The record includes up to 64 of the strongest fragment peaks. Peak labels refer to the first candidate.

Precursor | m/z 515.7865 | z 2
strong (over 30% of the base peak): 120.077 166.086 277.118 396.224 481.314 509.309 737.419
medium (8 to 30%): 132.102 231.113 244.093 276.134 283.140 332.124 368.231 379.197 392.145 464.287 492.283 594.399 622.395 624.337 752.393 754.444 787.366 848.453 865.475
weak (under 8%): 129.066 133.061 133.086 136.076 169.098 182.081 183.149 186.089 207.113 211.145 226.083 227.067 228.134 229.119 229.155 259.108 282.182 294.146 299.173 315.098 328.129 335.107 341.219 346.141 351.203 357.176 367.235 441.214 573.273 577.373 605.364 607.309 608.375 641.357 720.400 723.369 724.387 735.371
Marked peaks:
509.309	b5
396.224	b4
166.086	y1
737.419	b7
481.314	a5
277.118	y2-NH3
624.337	PANLLD internal
283.140	PAN internal
492.283	b5-NH3
368.231	a4
622.395	b6
392.145	y3-NH3
594.399	a6
244.093	DQ internal
276.134	y2-H2O
379.197	b4-NH3
848.453	b8-NH3
865.475	b8
605.364	b6-NH3
211.145	b2
228.134	NL internal
183.149	a2
169.098	PA internal
229.119	LD internal
282.182	b3
299.173	ANL internal
720.400	b7-NH3
357.176	LDQ internal
341.219	NLL internal
294.146	y2
186.089	AN internal
Rank 1: IPANLLDQF - 50%; alternatively LPANLLDQF - 50%

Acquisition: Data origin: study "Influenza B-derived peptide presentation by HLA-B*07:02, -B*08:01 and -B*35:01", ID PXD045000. The biological material was derived from Homo sapiens. The study identifies influenza B virus peptides presented by HLA-B*07:02, -B*08:01 and -B*35:01, using C1R B-lymphoblastoid cells transfected with each allele, infected with influenza B or left uninfected, and profiling HLA class I immunopeptidomes. This deposit holds the uninfected C1R.B*07:02 and C1R.B*35:01 samples, each split into 9 peptide fraction pools. Keep in mind that nobody digested this sample with a protease before measuring it. Instrument for these spectra: Q Exactive.